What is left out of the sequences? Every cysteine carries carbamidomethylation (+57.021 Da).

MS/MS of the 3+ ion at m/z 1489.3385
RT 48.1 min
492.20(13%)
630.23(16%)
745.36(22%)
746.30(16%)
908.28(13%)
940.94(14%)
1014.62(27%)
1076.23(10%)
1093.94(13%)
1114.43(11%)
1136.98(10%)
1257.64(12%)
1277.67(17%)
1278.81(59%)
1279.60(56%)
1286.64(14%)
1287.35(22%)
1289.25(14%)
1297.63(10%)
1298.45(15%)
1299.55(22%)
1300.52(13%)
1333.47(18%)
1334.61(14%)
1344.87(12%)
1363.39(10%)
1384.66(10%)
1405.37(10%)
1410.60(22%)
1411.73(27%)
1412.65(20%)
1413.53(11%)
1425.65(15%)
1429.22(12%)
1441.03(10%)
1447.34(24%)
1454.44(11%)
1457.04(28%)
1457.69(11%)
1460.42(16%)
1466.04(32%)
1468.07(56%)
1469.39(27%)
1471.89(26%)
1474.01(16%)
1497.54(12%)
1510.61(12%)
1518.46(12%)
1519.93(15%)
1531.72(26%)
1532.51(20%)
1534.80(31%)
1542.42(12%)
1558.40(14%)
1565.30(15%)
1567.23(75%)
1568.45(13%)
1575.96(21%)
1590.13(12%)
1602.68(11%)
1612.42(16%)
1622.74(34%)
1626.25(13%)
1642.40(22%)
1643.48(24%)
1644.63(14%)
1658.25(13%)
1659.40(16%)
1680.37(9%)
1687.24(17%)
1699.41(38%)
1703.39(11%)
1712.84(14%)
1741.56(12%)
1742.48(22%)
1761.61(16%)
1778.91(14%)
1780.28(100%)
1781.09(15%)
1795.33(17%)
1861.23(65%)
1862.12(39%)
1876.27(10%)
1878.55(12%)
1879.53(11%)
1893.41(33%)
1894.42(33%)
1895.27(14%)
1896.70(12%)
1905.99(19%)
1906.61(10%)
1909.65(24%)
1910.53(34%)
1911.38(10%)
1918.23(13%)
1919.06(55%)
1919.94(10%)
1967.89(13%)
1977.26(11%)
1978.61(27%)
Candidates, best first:
- KGELSDDYPSLQAM[Oxidation]GWDGTEVGSFHVQSGAWVCSQFPGYR at M+1 (prob. 0.85)
- none of these (prob. 0.15)
Mods: oxidation on M14
Formula: C197H282N52O64S2
Calculated mass: 4463.9852 Da
Matched intensity: 19%
Bonds covered: 12 of 39
From protein: Beta-crystallin A4 (Cryba4, P56374)
Protein positions: 119-158
Precursor neutral mass: 4464.994 Da (M+1 peak)
Fragment matches:
m/z 492.20: y4
m/z 630.23: b6
m/z 745.36: b7
m/z 908.28: b8
m/z 1014.62: y8
m/z 1278.81: y23++
m/z 1299.55: y10
m/z 1300.52: y10 isotope
m/z 1333.47: b12
m/z 1334.61: b12 isotope
m/z 1410.60: y12-NH3
m/z 1429.22: y25++
m/z 1457.69: y26++
m/z 1519.93: b28++
m/z 1687.24: y30++
m/z 1861.23: y33++
m/z 1918.23: y34++
m/z 1978.61: b36-H2O++

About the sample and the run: Sample source (organism): Rattus norvegicus. Digestion of the proteins employed trypsin. Analysis was carried out on LTQ Orbitrap Velos. The fragment scans are low resolution (about ±0.5 m/z).